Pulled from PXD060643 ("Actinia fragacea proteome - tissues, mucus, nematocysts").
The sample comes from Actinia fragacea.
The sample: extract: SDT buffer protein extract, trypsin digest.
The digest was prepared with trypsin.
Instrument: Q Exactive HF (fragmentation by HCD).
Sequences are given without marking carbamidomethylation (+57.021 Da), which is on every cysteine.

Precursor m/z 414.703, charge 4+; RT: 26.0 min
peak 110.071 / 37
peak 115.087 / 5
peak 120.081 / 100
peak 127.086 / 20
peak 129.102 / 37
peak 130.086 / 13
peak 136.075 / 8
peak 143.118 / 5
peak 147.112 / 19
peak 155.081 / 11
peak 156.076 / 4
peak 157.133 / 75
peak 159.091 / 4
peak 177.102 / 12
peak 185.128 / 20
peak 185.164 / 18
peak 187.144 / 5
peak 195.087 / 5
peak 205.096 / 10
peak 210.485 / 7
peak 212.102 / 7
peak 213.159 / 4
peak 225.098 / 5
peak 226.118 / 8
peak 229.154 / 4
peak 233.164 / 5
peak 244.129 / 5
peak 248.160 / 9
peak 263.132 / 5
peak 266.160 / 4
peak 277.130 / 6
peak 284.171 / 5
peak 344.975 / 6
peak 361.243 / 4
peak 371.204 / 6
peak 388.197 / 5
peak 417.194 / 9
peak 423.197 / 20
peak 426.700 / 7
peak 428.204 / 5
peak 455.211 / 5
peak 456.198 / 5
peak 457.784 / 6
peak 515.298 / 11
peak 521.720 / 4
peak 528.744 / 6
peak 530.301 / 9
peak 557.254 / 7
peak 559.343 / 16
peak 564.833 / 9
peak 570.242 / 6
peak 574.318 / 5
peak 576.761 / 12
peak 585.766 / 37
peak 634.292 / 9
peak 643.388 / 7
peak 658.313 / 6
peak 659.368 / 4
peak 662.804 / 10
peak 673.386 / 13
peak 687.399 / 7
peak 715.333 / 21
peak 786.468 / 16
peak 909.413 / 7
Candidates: {"ALFGPGGFGHGGTESHK": "confident, 99%"}
Elemental formula: C74H106N22O22; Monoisotopic mass: 1654.7852 Da; Explained intensity: 68%; Cleavages seen: 13 of 16; Protein match: Cysteine-rich protein 2-like (LOC116297631, A0A6P8I2K4); Neutral mass: 1654.783 Da
Fragment assignments: [(147.112, "y1"), (284.171, "y2"), (371.204, "y3"), (658.313, "y6"), (715.333, "y7"), (426.700, "y8++"), (909.413, "y9"), (455.211, "y9++"), (528.744, "y10++"), (557.254, "y11++"), (585.766, "y12++"), (634.292, "y13++"), (423.197, "y13+++"), (662.804, "y14++"), (185.128, "b2"), (129.102, "y1-H2O"), (130.086, "y1-NH3"), (266.160, "y2-H2O"), (177.102, "y3-H2O++"), (576.761, "y12-H2O++"), (157.133, "a2"), (127.086, "int. GP-CO"), (155.081, "int. GP"), (195.087, "int. GH"), (205.096, "int. FG"), (212.102, "int. GPG"), (225.098, "int. SH"), (110.071, "immonium H"), (120.081, "immonium F")]